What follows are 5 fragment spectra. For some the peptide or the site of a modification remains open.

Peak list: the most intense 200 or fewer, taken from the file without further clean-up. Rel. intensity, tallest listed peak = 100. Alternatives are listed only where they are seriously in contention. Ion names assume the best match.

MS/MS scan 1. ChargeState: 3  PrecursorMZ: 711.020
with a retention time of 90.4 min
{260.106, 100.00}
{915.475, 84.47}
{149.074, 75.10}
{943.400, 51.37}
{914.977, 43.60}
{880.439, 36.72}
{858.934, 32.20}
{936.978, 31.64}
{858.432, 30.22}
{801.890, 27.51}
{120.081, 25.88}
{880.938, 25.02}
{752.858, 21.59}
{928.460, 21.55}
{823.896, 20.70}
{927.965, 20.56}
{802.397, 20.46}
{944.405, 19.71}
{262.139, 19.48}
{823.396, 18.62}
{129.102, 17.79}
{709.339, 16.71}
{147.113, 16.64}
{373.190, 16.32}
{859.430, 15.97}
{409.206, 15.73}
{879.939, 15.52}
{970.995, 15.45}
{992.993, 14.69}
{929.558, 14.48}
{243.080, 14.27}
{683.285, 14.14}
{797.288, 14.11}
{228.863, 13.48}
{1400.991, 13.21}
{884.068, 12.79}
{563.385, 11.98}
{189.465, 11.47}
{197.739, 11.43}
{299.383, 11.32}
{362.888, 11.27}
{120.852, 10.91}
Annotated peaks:
147.113	y1
262.139	y2
409.206	y3
683.285	y5
943.400	y7
709.339	y10++
823.396	y12++
879.939	y13++
260.106	b2
373.190	b3
992.993	b15++
129.102	y1-H2O
927.965	y14-NH3++
243.080	b2-NH3
120.081	imm F
823.896	y12++ iso1
928.460	y14-NH3++ iso1
944.405	y7 iso1
Top candidate: MQILVERFK[+43.0058]PYC[+57.0215]NFDK
Match probability: 85%
Other contenders: anything else, 15%
Molecular formula: C96H147N25O26S2; Monoisotopic mass: 2130.0391 Da; Matched intensity: 42%; Measured neutral mass: 2130.038 Da; Order not shown by the fragments: M1-Q2, V5-E6, R7-K9, P10-Y11, C12-N13

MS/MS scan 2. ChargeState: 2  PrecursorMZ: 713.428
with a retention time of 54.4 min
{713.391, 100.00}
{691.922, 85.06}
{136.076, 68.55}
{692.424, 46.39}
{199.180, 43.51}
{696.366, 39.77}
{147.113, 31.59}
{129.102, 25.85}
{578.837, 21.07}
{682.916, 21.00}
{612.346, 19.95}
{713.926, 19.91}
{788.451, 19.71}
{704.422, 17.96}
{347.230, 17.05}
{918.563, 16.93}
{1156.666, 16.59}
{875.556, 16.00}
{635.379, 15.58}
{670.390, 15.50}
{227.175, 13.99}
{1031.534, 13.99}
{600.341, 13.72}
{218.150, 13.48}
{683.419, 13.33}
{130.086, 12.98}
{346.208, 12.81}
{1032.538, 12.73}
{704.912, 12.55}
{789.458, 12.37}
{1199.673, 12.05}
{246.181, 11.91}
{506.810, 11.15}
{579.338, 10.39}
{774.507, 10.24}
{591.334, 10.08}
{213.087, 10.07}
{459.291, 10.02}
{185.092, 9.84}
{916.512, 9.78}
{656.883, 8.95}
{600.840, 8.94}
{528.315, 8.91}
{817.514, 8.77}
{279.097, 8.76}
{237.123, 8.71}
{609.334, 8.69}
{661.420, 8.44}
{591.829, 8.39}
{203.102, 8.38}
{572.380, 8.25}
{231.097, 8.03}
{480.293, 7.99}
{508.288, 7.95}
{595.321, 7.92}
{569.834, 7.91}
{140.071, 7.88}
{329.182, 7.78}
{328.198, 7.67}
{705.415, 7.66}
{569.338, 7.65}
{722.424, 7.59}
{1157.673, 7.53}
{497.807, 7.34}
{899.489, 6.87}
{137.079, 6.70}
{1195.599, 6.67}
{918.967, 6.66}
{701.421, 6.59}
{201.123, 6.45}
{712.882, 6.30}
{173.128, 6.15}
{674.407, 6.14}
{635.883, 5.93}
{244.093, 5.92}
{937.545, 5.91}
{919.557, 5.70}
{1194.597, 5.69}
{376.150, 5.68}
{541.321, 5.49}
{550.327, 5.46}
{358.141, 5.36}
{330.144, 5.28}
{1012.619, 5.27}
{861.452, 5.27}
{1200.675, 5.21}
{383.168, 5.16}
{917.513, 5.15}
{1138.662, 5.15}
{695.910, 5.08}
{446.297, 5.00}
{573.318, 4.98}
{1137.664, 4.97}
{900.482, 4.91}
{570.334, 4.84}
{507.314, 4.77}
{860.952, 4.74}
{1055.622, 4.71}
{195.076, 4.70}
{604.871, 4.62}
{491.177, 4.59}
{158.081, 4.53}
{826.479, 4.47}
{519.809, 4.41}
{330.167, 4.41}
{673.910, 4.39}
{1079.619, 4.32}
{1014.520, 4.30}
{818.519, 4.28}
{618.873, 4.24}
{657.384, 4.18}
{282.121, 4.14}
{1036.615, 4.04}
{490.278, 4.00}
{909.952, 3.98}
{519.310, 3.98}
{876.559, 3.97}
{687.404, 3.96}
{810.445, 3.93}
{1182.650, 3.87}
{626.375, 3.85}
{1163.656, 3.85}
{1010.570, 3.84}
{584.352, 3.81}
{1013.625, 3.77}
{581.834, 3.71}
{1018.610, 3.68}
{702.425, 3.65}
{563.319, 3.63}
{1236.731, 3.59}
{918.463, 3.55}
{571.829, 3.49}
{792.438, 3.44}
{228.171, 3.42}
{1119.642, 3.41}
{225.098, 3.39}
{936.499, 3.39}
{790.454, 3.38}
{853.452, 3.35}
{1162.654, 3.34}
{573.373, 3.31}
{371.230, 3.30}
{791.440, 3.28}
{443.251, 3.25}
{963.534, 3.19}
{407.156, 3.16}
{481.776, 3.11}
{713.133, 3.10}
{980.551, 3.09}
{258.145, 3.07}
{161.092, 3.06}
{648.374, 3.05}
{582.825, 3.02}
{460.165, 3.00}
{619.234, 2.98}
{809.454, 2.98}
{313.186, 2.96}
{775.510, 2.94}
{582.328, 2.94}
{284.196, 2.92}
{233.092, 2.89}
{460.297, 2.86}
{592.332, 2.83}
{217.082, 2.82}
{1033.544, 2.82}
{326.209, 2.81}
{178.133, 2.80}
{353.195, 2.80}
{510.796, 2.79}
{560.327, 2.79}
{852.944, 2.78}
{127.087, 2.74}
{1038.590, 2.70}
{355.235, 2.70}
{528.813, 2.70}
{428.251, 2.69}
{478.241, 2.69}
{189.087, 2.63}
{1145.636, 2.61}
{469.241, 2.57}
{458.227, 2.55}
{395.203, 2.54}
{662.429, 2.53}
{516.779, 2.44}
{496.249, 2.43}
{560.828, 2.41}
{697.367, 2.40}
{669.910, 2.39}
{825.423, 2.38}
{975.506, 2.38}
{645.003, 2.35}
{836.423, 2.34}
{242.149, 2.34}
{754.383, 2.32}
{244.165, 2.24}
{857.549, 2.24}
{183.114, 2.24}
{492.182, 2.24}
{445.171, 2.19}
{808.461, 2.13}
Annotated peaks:
147.113	y1
246.181	y2
347.230	y3
446.297	y4
817.514	y7
918.563	y8
1055.622	y9
528.315	y9++
571.829	y10++
1199.673	y11
600.341	y11++
656.883	y12++
227.175	b2
284.196	b3
371.230	b4
508.288	b5
609.334	b6
722.424	b7
809.454	b8
980.551	b9
1079.619	b10
129.102	y1-H2O
130.086	y1-NH3
228.171	y2-H2O
687.404	y6-NH3
1038.590	y9-NH3
519.310	y9-H2O++
563.319	y10-NH3++
1182.650	y11-NH3
648.374	y12-NH3++
490.278	b5-H2O
791.440	b8-H2O
963.534	b9-NH3
481.776	b9-H2O++
1162.654	b11-H2O
581.834	b11-H2O++
582.328	b11-NH3++
199.180	a2
480.293	a5
704.912	precursor-NH3++
258.145	int(IGS)
282.121	int(GSH)
383.168	int(GSHT)
395.203	int(IGSH)
519.809	y9-H2O++ iso1
528.813	y9++ iso1
582.825	b11-NH3++ iso1
600.840	y11++ iso1
657.384	y12++ iso1
705.415	precursor-NH3++ iso1
818.519	y7 iso1
1163.656	b11-H2O iso1
1200.675	y11 iso1
Top candidate: LIGSHTISK[+43.0058]VTVK
Match probability: 90%
Molecular formula: C63H112N18O19; Monoisotopic mass: 1424.8351 Da; Matched intensity: 25%; Measured neutral mass: 1424.841 Da; Order not shown by the fragments: none

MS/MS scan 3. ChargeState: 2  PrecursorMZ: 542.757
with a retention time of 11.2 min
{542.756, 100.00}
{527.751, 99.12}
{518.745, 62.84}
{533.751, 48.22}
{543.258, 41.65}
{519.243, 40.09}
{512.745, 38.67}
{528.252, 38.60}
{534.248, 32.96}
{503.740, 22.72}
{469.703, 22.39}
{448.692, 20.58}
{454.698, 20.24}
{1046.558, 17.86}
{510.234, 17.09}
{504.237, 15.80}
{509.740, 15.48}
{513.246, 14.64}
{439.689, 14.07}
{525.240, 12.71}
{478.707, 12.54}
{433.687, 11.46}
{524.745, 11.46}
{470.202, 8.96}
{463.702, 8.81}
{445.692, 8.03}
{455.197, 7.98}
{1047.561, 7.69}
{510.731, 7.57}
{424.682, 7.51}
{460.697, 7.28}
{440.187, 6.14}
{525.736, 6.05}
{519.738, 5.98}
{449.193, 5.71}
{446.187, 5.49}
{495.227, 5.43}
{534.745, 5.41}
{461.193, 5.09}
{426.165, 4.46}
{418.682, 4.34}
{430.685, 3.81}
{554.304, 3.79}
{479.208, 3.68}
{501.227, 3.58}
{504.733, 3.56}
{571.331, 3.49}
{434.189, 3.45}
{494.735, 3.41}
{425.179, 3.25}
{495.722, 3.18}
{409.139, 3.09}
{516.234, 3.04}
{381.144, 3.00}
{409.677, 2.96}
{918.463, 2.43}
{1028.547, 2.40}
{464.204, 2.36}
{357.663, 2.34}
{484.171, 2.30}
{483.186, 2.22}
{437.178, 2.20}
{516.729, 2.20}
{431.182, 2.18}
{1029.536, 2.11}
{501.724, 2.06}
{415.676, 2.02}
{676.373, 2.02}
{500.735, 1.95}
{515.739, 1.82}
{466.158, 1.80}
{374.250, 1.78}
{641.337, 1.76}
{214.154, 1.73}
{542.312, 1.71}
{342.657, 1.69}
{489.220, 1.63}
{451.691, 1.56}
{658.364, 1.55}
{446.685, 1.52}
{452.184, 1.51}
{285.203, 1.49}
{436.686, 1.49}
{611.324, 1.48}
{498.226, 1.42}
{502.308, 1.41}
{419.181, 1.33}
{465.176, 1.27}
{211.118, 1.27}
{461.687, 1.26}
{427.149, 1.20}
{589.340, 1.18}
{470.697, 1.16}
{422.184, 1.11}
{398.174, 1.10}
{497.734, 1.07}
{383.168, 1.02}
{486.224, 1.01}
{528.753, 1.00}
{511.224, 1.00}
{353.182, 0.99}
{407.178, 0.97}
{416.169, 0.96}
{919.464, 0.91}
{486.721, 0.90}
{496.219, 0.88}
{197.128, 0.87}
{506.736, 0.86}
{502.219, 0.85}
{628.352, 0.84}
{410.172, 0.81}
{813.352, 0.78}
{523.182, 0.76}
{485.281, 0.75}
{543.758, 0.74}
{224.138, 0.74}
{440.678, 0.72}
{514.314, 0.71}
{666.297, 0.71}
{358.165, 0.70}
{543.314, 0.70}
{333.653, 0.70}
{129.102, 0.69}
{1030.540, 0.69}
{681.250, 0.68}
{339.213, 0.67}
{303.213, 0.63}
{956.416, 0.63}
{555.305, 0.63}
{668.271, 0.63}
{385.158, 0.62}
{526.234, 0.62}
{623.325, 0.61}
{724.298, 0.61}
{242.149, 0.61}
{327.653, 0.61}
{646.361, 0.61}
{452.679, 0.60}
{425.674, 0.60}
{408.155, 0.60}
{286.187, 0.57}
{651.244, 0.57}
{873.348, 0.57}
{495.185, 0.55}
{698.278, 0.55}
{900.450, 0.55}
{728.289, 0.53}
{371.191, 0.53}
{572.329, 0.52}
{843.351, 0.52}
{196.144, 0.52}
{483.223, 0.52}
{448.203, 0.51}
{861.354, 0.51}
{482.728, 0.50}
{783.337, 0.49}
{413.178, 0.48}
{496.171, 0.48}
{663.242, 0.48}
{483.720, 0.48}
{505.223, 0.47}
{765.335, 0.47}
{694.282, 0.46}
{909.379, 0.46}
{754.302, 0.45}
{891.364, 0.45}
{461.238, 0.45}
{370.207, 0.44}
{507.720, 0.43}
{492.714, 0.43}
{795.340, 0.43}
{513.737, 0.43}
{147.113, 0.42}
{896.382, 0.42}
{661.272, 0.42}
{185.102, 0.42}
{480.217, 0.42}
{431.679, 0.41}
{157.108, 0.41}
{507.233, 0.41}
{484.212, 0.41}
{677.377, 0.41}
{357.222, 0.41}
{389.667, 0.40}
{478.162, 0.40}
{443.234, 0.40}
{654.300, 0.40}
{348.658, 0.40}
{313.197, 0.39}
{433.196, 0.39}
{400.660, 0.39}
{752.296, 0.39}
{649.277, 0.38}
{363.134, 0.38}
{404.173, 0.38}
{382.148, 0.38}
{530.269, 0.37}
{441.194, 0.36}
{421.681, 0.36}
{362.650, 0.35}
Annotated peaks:
147.113	y1
303.213	y2
374.250	y3
502.308	y4
589.340	y5
676.373	y6
422.184	y7++
242.149	b2
409.139	b3
496.171	b4
469.703	b8++
129.102	y1-H2O
285.203	y2-H2O
286.187	y2-NH3
357.222	y3-NH3
485.281	y4-NH3
571.331	y5-H2O
658.364	y6-H2O
413.178	y7-H2O++
224.138	b2-H2O
478.162	b4-H2O
460.697	b8-H2O++
461.193	b8-NH3++
214.154	a2
381.144	a3
533.751	precursor-H2O++
542.756	precursor++
382.148	a3 iso1
470.202	b8++ iso1
534.248	precursor-H2O++ iso1
534.745	precursor-H2O++ iso2
543.258	precursor++ iso1
543.758	precursor++ iso2
572.329	y5-H2O iso1
677.377	y6 iso1
Top candidate: QLESSQARK with a calcium ion in place of two protons (+37.947 Da); the site is not settled
Match probability: 75%
Other contenders: anything else, 25%
Measured neutral mass: 1083.499 Da

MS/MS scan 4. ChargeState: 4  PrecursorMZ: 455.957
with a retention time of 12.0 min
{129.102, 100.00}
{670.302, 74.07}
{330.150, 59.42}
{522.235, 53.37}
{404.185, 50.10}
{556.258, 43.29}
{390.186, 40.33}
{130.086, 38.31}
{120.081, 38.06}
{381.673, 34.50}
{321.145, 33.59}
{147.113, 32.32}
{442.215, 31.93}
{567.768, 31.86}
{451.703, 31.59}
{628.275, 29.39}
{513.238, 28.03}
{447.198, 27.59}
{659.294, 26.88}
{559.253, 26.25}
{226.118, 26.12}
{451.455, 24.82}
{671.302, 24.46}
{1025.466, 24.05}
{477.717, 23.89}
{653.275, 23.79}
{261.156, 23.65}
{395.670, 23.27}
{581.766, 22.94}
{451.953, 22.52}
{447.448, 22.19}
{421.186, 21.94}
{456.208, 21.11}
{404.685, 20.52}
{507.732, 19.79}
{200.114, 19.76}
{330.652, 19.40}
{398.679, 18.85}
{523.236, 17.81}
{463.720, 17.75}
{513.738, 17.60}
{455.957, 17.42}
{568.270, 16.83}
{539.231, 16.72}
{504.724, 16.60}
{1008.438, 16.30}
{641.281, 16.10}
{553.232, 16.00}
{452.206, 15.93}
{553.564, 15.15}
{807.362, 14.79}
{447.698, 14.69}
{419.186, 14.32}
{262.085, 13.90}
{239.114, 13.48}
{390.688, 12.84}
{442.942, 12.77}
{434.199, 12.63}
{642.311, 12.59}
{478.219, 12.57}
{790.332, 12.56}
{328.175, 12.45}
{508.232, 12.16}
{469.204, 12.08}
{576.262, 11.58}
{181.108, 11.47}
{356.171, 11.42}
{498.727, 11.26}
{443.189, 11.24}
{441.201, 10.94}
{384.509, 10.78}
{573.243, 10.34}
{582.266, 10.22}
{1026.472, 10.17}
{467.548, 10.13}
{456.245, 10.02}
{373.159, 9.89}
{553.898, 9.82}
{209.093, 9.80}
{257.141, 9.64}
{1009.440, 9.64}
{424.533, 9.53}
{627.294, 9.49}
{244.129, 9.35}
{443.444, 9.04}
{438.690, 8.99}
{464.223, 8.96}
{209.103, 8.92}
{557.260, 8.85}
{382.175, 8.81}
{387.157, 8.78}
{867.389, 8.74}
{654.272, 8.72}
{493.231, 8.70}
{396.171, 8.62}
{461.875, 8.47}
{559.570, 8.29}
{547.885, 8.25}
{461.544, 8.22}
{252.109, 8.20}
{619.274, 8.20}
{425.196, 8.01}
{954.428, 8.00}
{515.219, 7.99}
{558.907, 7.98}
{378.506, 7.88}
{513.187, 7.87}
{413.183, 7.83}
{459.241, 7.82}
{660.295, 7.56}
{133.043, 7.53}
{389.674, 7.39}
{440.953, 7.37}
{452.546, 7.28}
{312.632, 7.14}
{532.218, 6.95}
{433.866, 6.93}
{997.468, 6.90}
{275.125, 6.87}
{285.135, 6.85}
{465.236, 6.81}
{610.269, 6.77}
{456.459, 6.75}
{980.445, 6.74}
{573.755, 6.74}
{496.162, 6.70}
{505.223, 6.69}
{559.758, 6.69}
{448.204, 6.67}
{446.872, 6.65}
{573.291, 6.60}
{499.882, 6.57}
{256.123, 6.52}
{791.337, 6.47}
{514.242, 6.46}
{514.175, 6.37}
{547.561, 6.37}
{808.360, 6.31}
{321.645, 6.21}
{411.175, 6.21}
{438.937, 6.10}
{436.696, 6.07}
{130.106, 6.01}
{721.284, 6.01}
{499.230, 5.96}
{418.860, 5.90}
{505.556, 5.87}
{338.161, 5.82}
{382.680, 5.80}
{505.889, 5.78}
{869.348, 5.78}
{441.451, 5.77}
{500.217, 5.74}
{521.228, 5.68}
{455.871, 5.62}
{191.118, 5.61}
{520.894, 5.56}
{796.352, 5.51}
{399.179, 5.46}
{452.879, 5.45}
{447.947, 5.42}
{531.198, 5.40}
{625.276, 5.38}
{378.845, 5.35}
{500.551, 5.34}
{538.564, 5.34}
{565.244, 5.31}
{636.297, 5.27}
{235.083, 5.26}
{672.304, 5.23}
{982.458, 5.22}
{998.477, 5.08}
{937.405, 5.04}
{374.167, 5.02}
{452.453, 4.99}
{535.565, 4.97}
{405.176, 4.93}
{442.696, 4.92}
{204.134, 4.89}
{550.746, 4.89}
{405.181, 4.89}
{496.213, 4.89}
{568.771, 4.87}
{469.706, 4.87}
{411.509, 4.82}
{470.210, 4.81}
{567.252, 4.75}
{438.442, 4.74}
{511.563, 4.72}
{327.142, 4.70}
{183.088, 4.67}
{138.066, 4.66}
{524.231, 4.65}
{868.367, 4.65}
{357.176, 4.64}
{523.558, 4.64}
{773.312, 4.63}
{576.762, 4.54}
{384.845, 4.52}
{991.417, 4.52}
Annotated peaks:
147.113	y1
261.156	y2
421.186	y3
522.235	y4
659.294	y5
330.150	y5++
796.352	y6
398.679	y6++
867.389	y7
434.199	y7++
507.732	y8++
576.262	y9++
384.509	y9+++
374.167	y12++++
200.114	b1
328.175	b2
442.215	b3
556.258	b4
670.302	b5
807.362	b6
404.185	b6++
954.428	b7
477.717	b7++
1025.466	b8
513.238	b8++
581.766	b9++
433.866	b10+++
467.548	b11+++
520.894	b12+++
558.907	b13+++
129.102	y1-H2O
130.086	y1-NH3
244.129	y2-NH3
641.281	y5-H2O
321.145	y5-H2O++
389.674	y6-H2O++
498.727	y8-H2O++
567.252	y9-H2O++
539.231	b4-NH3
653.275	b5-NH3
327.142	b5-NH3++
790.332	b6-NH3
395.670	b6-NH3++
937.405	b7-NH3
469.204	b7-NH3++
1008.438	b8-NH3
504.724	b8-NH3++
642.311	a5
997.468	a8
451.455	precursor-H2O++++
451.703	precursor-NH3++++
455.957	precursor++++
181.108	int(AH-CO)
209.103	int(AH)
239.114	int(HT)
252.109	int(NH)
257.141	int(HF-CO)
262.085	int(TC[+57.0215])
275.125	int(HH)
285.135	int(HF)
356.171	int(HFA)
399.179	int(NHF)
493.231	int(HFAH)
513.187	int(HTC[+57.0215]N)
120.081	imm F
133.043	imm C(cam)
130.106	y1-H2O iso1
321.645	y5-H2O++ iso1
330.652	y5++ iso1
357.176	int(HFA) iso1
384.845	y9+++ iso1
396.171	b6-NH3++ iso1
404.685	b6++ iso1
451.953	precursor-NH3++++ iso1
452.206	precursor-NH3++++ iso2
452.453	precursor-NH3++++ iso3
456.208	precursor++++ iso1
456.459	precursor++++ iso2
469.706	b7-NH3++ iso1
470.210	b7-NH3++ iso2
478.219	b7++ iso1
499.230	y8-H2O++ iso1
505.223	b8-NH3++ iso1
508.232	y8++ iso1
513.738	b8++ iso1
514.242	b8++ iso2
521.228	b12+++ iso1
523.236	y4 iso1
557.260	b4 iso1
576.762	y9++ iso1
582.266	b9++ iso1
654.272	b5-NH3 iso1
660.295	y5 iso1
671.302	b5 iso1
672.304	b5 iso2
791.337	b6-NH3 iso1
808.360	b6 iso1
998.477	a8 iso1
1009.440	b8-NH3 iso1
1026.472	b8 iso1
Top candidate: [+43.0058]-RQNNNHFAHHTC[+57.0215]NK
Match probability: 90%
Molecular formula: C73H109N31O23S; Monoisotopic mass: 1819.8033 Da; Matched intensity: 64%; Measured neutral mass: 1819.799 Da; Order not shown by the fragments: none

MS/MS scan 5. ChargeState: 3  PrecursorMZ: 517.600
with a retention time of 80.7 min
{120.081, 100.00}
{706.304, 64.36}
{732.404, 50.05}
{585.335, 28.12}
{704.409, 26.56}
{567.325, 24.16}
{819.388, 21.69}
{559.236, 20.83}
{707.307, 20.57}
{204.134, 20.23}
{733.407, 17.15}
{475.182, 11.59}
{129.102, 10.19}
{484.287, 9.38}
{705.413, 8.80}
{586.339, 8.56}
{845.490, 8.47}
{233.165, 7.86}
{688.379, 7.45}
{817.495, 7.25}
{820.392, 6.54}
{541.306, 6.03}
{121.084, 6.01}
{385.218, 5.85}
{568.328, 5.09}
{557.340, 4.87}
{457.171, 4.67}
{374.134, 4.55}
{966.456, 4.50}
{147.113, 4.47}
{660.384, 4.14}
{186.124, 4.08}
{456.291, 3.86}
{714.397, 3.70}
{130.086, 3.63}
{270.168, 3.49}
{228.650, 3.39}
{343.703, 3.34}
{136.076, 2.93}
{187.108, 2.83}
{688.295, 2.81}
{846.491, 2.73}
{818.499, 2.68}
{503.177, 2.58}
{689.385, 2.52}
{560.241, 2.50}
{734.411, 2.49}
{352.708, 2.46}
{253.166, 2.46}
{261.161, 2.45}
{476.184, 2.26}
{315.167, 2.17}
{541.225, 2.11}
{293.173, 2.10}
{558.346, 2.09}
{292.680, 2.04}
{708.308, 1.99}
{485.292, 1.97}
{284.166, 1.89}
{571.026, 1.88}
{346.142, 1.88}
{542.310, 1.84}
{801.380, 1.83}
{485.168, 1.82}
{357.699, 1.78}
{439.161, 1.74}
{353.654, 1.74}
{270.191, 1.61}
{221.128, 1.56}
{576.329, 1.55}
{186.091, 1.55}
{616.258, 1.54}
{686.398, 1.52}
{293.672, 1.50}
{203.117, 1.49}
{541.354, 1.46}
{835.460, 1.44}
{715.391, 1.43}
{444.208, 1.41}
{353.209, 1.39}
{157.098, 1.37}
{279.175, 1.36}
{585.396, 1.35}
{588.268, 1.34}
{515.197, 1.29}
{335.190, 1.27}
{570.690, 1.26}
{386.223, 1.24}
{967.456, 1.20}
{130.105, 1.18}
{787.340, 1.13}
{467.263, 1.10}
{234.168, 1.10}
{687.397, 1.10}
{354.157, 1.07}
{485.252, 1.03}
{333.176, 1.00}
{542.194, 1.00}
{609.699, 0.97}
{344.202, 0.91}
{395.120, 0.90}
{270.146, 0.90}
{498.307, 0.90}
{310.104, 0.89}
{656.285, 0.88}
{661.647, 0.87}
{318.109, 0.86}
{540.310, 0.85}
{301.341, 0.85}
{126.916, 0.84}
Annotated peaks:
147.113	y1
204.134	y2
333.176	y3
559.236	y5
706.304	y6
353.654	y6++
819.388	y7
966.456	y8
270.191	b2
385.218	b3
484.287	b4
585.335	b5
293.173	b5++
732.404	b6
845.490	b7
129.102	y1-H2O
130.086	y1-NH3
186.124	y2-H2O
187.108	y2-NH3
315.167	y3-H2O
444.208	y4-H2O
541.225	y5-H2O
688.295	y6-H2O
801.380	y7-H2O
253.166	b2-NH3
467.263	b4-NH3
567.325	b5-H2O
284.166	b5-H2O++
714.397	b6-H2O
357.699	b6-H2O++
456.291	a4
557.340	a5
704.409	a6
817.495	a7
233.165	int(FL-CO)
261.161	int(FL)
374.134	int(FN[-17.0265]E)
503.177	int(FN[-17.0265]EE)
120.081	imm F
121.084	imm F iso1
130.105	y1-H2O iso1
234.168	int(FL-CO) iso1
293.672	b5++ iso1
354.157	y6++ iso1
386.223	b3 iso1
485.292	b4 iso1
558.346	a5 iso1
560.241	y5 iso1
568.328	b5-H2O iso1
586.339	b5 iso1
705.413	a6 iso1
707.307	y6 iso1
708.308	y6 iso2
733.407	b6 iso1
734.411	b6 iso2
818.499	a7 iso1
820.392	y7 iso1
846.491	b7 iso1
967.456	y8 iso1
Top candidate: IRDVTFLFN[-17.0265]EEGK
Match probability: 75%
Other contenders: anything else, 25%
Measured neutral mass: 1549.778 Da

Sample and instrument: Proteolysis was carried out with trypsin. These are HCD spectra acquired on Orbitrap Exploris 480.